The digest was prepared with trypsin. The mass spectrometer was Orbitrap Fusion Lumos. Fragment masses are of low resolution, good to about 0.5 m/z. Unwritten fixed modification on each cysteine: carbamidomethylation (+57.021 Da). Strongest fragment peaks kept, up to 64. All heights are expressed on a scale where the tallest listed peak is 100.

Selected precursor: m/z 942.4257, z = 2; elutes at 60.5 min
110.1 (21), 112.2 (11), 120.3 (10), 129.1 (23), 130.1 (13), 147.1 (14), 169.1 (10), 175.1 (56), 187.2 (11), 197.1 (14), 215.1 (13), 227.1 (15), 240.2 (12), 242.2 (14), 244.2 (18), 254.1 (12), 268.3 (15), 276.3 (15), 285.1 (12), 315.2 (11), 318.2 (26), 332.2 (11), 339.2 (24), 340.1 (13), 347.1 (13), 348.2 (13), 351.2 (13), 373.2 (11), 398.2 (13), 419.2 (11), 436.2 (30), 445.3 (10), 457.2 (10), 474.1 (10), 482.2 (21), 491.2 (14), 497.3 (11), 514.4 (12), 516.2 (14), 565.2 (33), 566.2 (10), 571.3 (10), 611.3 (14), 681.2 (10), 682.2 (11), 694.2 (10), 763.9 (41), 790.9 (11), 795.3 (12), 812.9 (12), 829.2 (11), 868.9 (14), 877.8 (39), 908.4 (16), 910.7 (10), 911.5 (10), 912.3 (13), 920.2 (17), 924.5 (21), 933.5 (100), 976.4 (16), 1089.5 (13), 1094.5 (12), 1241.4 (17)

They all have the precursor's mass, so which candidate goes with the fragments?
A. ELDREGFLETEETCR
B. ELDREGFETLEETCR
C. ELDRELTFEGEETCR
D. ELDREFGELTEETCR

Which one? D, ELDREFGELTEETCR.

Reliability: confident, 99%
Peaks accounted for:
175.1 y1
215.1 a2
419.2 y3-17
436.2 y3
497.3 b4-17
514.4 b4
565.2 y4
566.2 y4 iso1
694.2 y5
763.9 y12^2
795.3 y6
877.8 y14^2
908.4 y7
933.5 prec-18^2
976.4 b8
1089.5 b9
1094.5 y9
1241.4 y10